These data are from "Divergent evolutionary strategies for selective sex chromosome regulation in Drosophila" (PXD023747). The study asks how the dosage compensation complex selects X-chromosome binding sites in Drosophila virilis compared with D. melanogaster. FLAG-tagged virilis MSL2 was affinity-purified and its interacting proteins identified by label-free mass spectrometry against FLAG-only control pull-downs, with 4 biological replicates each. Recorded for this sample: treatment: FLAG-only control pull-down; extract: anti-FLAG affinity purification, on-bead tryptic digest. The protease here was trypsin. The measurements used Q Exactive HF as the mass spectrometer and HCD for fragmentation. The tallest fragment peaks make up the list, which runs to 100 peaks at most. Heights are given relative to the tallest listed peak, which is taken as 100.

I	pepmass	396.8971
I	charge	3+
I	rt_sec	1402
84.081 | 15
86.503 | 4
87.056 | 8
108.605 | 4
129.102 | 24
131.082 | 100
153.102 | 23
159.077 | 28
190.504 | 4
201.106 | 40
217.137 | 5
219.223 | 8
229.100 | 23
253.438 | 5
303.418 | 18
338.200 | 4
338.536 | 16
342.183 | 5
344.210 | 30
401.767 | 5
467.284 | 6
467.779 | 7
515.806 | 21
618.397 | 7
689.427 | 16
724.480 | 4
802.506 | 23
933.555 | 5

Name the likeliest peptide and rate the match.
SAPMLATNKKK (confidence 99%)

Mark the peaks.
84.081 -> K-NH3 immonium | 87.056 -> N immonium | 129.102 -> y1-H2O | 131.082 -> a2 | 159.077 -> b2 | 201.106 -> PM-CO internal | 229.100 -> PM internal | 342.183 -> PML internal | 344.210 -> y9^3 | 401.767 -> y7^2 | 467.284 -> y8^2 | 515.806 -> y9^2 | 618.397 -> y5 | 689.427 -> y6 | 802.506 -> y7 | 933.555 -> y8